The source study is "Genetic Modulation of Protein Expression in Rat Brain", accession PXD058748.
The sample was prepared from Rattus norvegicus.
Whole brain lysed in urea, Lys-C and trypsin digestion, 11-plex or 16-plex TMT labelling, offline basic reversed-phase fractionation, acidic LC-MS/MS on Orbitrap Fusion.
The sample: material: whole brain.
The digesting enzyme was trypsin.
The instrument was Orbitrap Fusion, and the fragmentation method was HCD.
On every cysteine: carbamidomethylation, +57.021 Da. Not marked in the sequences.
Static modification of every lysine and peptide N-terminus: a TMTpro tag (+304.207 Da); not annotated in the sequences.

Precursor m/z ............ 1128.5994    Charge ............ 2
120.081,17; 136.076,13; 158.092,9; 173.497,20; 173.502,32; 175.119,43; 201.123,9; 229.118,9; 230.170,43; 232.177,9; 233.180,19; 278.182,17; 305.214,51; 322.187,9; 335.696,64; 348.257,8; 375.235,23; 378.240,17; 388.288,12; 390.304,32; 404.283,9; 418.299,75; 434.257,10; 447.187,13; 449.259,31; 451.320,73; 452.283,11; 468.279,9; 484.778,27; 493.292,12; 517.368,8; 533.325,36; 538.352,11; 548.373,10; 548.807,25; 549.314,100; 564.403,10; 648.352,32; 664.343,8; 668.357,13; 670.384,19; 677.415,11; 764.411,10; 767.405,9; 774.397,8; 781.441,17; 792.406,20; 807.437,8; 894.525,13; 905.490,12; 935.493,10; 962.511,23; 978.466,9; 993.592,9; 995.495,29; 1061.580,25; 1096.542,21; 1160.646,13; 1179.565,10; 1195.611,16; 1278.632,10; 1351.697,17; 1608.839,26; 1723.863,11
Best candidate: LDDGSIGVVTPYADQVFR
Conf.: almost certain, 99%
Modifications: only the fixed ones
Calculated monoisotopic mass: 2255.1759 Da
Matched intensity: 52%
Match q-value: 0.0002
Precursor neutral mass: 2255.184 Da
Identified fragments: 549.314 = y4, 418.299 = b1, 305.214 = cleaved tag, 175.119 = y1, 533.325 = b2, 390.304 = a1, 648.352 = b3, 995.495 = y8, 1608.839 = y15, 1061.580 = b8, 962.511 = b7, 1096.542 = y9, 792.406 = b5, 1351.697 = y12, 120.081 = imm. F, 1195.611 = y10, 447.187 = internal-PYAD, 1160.646 = b9, 136.076 = imm. Y, 905.490 = b6, 1723.863 = y16, 764.411 = a5, 322.187 = y2, 978.466 = y8-NH3, 201.123 = internal-SI, 767.405 = y14-H2O(2+), 158.092 = y1-NH3, 774.397 = b5-H2O, 664.343 = y5